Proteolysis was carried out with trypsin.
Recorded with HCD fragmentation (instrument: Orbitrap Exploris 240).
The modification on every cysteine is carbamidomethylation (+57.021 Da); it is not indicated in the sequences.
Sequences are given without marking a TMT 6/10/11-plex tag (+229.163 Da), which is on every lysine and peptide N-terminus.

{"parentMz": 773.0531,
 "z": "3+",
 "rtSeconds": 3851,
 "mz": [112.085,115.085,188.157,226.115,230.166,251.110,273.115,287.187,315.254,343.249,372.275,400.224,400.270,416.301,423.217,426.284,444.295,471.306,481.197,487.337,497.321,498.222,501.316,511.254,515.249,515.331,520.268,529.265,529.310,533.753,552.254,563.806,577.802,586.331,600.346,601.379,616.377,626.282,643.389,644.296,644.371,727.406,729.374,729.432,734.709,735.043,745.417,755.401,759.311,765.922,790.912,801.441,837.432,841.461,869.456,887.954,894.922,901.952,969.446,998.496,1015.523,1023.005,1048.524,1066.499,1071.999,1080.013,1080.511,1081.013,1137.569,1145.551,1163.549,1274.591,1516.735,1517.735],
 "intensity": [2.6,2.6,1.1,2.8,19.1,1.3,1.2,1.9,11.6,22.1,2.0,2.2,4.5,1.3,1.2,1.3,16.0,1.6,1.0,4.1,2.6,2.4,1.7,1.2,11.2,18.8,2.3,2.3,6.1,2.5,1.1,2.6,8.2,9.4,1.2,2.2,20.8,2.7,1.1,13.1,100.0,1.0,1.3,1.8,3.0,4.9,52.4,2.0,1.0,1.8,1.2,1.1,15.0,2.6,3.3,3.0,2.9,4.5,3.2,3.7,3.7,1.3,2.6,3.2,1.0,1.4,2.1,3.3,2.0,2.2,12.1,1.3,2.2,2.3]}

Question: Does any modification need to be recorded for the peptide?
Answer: No, none.

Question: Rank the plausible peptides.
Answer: GLEGPWERPPPLDEPQRD (99%)

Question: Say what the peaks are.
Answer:
112.085: Imm-R-17
230.166: whole tag
273.115: y2-17
287.187: b1
372.275: a2
400.270: b2
423.217: PPLD internal
498.222: y4-17
501.316: a3
511.254: EPQR internal
515.249: y4
520.268: PPPLD internal
529.310: b3
533.753: y9^2+
552.254: PPLDE internal
577.802: b8^2+
586.331: b4
626.282: y5-18
644.296: y5
759.311: y6
837.432: b13^2+
841.461: a6
869.456: b6
894.922: y15^2+
901.952: b14^2+
969.446: y8
998.496: b7
1066.499: y9
1137.569: b8-17
1163.549: y10

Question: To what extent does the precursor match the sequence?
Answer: Theoretical m/z 773.0640; mass error -14.1 ppm.